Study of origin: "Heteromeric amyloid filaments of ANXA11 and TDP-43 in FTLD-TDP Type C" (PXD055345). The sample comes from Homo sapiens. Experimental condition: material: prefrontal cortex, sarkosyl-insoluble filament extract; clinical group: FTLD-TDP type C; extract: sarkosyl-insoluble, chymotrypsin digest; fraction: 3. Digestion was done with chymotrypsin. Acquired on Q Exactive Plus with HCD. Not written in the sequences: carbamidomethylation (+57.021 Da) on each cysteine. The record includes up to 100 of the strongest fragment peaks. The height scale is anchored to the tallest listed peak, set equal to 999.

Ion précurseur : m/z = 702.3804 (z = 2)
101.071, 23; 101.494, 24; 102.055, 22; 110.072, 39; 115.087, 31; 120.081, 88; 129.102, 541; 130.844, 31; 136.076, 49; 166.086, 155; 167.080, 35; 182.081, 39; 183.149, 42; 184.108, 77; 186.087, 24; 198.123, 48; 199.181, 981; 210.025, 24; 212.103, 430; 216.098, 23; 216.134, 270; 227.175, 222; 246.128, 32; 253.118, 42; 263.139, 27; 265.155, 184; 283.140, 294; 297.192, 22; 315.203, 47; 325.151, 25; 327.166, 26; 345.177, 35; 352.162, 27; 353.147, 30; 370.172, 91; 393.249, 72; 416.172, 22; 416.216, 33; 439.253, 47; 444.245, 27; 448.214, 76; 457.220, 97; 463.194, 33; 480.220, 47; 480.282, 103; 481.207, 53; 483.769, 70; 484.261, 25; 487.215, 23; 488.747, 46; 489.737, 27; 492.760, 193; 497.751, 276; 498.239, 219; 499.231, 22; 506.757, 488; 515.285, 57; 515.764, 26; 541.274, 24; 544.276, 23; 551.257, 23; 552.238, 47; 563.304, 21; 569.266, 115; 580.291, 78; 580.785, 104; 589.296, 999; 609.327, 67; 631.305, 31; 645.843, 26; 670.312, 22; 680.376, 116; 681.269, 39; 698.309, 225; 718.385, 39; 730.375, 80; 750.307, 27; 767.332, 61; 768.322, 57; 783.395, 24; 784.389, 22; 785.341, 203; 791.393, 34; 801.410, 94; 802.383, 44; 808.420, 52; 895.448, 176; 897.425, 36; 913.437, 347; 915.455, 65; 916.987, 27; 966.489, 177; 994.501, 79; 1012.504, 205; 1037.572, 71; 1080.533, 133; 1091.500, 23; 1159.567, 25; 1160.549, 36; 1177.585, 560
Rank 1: LIPNASQAESKVF
Assignment confidence: 0.99
Modifications: none
Molecular formula: C63H102N16O20
Calculated mass: 1402.7456 Da
Mass error: +0.4 ppm
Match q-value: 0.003
From protein: 14-3-3 protein zeta/delta (YWHAZ, P63104)
Protein's organism: Homo sapiens
Residues the ladder does not order: Q7-A8
Marked peaks:
m/z 166.086: y1
m/z 265.155: y2
m/z 393.249: y3
m/z 480.282: y4
m/z 609.327: y5
m/z 808.420: y7
m/z 895.448: y8
m/z 966.489: y9
m/z 1080.533: y10
m/z 1177.585: y11
m/z 589.296: y11^2+
m/z 645.843: y12^2+
m/z 227.175: b2
m/z 791.393: y7-NH3
m/z 1159.567: y11-H2O
m/z 1160.549: y11-NH3
m/z 580.291: y11-H2O^2+
m/z 580.785: y11-NH3^2+
m/z 199.181: a2
m/z 184.108: int PN-CO
m/z 186.087: int NA
m/z 198.123: int SK-H2O
m/z 212.103: int PN
m/z 216.098: int SQ
m/z 216.134: int SK
m/z 283.140: int PNA
m/z 297.192: int SKV-H2O
m/z 315.203: int SKV
m/z 327.166: int ESK-H2O
m/z 345.177: int ESK
m/z 370.172: int PNAS
m/z 416.216: int AESK
m/z 444.245: int ESKV
m/z 569.266: int PNASQA
m/z 101.071: imm(Q)
m/z 102.055: imm(E)
m/z 120.081: imm(F)